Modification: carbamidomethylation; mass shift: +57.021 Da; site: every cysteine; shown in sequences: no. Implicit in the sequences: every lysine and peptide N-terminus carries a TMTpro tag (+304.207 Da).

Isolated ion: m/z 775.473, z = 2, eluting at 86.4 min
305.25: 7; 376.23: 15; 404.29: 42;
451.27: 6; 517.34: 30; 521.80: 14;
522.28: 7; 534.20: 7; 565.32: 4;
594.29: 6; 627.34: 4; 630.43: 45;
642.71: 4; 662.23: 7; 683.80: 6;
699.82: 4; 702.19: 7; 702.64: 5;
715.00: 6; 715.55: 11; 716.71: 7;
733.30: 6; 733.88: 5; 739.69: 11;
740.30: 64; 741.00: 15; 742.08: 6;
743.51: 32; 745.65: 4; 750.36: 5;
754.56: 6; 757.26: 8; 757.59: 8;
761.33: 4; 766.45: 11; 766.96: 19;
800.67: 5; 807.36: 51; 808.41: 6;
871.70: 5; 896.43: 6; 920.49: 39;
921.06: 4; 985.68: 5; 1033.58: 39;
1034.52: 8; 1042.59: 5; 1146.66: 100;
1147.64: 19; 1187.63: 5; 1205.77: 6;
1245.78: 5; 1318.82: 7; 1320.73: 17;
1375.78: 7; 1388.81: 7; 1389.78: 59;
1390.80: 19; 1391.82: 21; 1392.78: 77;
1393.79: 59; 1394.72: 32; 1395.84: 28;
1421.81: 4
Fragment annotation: 565.32 -> y5 | 750.36 -> y7 | 807.36 -> y8 | 920.49 -> y9 | 1033.58 -> y10 | 1146.66 -> y11 | 404.29 -> b1 | 517.34 -> b2 | 630.43 -> b3 | 743.51 -> b4 | 800.67 -> b5 | 871.70 -> b6 | 985.68 -> b7 | 1042.59 -> b8 | 1205.77 -> b9 | 1318.82 -> b10 | 1375.78 -> b11 | 662.23 -> y6-NH3 | 733.30 -> y7-NH3 | 1187.63 -> b9-H2O | 376.23 -> a1 | 715.55 -> a4 | 766.45 -> prec-H2O²⁺ | 808.41 -> y8 13C | 1034.52 -> y10 13C | 1147.64 -> y11 13C
Rank 1: VLLIGANGYLGR, 0.99
Molecular formula: C65[13C]7H121N17[15N]2O18
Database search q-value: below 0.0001
From protein: Putative reductase (KY5_5288, A0A291QFL4)
Observed mass: 1548.931 Da
Stretches of unproven order: none

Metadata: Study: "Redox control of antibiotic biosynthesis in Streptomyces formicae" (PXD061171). The biological source of the sample is Streptomyces formicae. The sample: material: whole-cell biomass; medium: SFM agar; time: 5 days growth. The proteins had been digested by trypsin. Spectra from Orbitrap Eclipse, fragmentation method CID. Fragment m/z values are accurate only to about 0.5.